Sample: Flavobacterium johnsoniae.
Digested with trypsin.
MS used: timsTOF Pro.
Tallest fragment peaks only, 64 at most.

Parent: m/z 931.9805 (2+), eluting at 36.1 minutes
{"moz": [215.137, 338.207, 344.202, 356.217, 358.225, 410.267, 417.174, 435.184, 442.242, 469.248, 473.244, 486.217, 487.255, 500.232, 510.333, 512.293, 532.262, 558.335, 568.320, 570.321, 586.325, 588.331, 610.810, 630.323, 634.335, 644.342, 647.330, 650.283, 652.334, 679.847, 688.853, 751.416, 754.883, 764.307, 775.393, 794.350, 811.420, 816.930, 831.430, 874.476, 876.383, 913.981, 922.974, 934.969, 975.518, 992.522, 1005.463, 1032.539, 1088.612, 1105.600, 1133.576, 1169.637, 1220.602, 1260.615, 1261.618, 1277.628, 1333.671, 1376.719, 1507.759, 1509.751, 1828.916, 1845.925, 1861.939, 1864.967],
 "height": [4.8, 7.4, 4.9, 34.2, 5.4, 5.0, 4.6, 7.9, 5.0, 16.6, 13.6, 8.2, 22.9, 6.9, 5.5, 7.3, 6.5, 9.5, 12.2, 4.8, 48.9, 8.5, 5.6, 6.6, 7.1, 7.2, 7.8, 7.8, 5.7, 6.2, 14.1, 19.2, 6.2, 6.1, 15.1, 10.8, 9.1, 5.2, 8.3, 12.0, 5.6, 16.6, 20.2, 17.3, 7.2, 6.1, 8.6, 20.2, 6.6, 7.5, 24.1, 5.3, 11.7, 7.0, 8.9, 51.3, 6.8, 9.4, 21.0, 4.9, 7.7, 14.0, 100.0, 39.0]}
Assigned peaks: 647.330 y6 | 775.393 y7 +Q | 874.476 y8 +V | 975.518 y9 +T | 1032.539 y10 +G | 1133.576 y11 +T | 1220.602 y12 +S | 610.810 y12++ | 1277.628 y13 +G | 1376.719 y14 +V | 688.853 y14++ | 1507.759 y15 +M | 356.217 b3 +ELI | 487.255 b4 +M | 586.325 b5 +V | 831.430 b8 +GST | 1260.615 y13-NH3 | 630.323 y13-H2O++ | 679.847 y14-H2O++ | 338.207 b3-H2O | 469.248 b4-H2O | 568.320 b5-H2O | 215.137 a2 | 558.335 a5 | 922.974 parent-H2O++ | 344.202 internal IMV | 1261.618 y13-NH3 isotope
Top candidate: ELIMVGSTGTVQNDGTLK (prob. 0.99)
Modified residues: none
Molecular formula: C78H135N21O29S
Matched intensity: 50%
Precursor neutral mass: 1861.946 Da
Stretches of unproven order: E1-I3, N13-K18